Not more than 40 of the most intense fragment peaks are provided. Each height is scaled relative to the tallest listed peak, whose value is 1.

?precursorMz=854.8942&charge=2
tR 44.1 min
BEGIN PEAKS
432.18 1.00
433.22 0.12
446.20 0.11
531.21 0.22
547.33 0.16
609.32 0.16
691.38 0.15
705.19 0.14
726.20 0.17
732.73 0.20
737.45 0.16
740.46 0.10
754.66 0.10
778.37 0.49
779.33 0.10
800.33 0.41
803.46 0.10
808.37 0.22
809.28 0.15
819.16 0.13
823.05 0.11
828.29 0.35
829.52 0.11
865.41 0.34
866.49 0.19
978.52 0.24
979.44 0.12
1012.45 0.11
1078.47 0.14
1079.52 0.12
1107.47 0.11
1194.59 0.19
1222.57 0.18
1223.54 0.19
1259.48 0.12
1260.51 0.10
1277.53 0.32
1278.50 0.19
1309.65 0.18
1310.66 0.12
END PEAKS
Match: ILQC(cam)SELSSC(cam)VPC(cam)R, probability 99%
Chemical formula: C68H117N21O24S3; Theoretical neutral mass: 1707.7742 Da; Explained intensity: 48%; Cleavages seen: 8 of 13; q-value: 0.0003; Protein's organism: Trypanosoma cruzi; Residues whose order the peaks leave open: I1-C4, P12-R14
Identified fragments:
432.18	y_3
531.21	y_4
691.38	y_5
778.37	y_6
865.41	y_7
978.52	y_8
1107.47	y_9
1194.59	y_10
1277.53	b_11
433.22	y_3 isotope
779.33	y_6 isotope
866.49	y_7 isotope
979.44	y_8 isotope
1278.50	b_11 isotope

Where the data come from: Sample source (organism): Trypanosoma cruzi Dm28c. The study looks for protein interactors of the mRNA export factors TcSub2 and TceIF4AIII in Trypanosoma cruzi, to find new parts of the trypanosome mRNA maturation and export machinery. Each bait purification is paired with a wild-type control purification. Sample details: strain: Dm28c; genotype: wild type. The protein sample was treated with trypsin for digestion. MS instrument: LTQ Orbitrap XL ETD. MS2 resolution: low (0.5 m/z tolerance).